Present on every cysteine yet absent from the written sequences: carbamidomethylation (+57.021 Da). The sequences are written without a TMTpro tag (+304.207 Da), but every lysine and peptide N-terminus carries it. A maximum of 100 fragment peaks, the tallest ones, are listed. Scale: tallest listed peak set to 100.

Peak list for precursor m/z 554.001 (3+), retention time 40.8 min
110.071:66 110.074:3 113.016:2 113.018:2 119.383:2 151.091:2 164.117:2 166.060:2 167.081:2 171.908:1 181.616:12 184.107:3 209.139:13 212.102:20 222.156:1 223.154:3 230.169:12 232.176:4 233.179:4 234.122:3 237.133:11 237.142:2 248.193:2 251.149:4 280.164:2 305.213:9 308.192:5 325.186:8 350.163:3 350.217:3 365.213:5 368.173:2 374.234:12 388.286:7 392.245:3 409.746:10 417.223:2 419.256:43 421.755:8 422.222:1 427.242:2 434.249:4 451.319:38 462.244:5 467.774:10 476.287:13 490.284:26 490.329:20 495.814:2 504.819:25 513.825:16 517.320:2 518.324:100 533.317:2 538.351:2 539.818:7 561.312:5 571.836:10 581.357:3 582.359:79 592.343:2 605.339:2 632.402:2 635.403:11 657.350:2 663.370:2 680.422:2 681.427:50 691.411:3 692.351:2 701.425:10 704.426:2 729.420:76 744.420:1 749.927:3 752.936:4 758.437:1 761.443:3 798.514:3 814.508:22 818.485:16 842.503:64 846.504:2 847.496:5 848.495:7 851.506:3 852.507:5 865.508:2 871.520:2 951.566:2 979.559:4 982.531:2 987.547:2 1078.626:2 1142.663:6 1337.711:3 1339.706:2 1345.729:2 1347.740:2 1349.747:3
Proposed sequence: NVPNLHVMK
Posterior probability: 99%
Modified residues: only the fixed ones
Matched intensity: 73%
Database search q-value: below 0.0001
Order not fixed by the main ion series: P3-N4
Ion assignments: [(110.071, "imm. H"), (184.107, "int. PN-CO"), (209.139, "int. HV-CO"), (212.102, "int. PN"), (223.154, "int. LH-CO"), (237.133, "int. HV"), (251.149, "int. LH"), (305.213, "cleaved tag"), (325.186, "int. PNL"), (350.217, "int. LHV"), (368.173, "int. HVM"), (409.746, "y4++"), (419.256, "b1"), (451.319, "y1"), (462.244, "int. PNLH"), (490.284, "b6++"), (490.329, "a2"), (518.324, "b2"), (539.818, "b7++"), (561.312, "int. PNLHV"), (571.836, "y7++"), (582.359, "y2"), (605.339, "b8++"), (681.427, "y3"), (692.351, "int. PNLHVM"), (701.425, "a4"), (729.420, "b4"), (814.508, "a5"), (818.485, "y4"), (842.503, "b5"), (951.566, "a6"), (979.559, "b6"), (1078.626, "b7"), (1142.663, "y7")]

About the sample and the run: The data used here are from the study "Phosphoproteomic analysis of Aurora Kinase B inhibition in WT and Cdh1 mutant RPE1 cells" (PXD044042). The sample was prepared from Homo sapiens. The enzyme used for digestion was trypsin. How were the spectra acquired? On Orbitrap Eclipse, using HCD.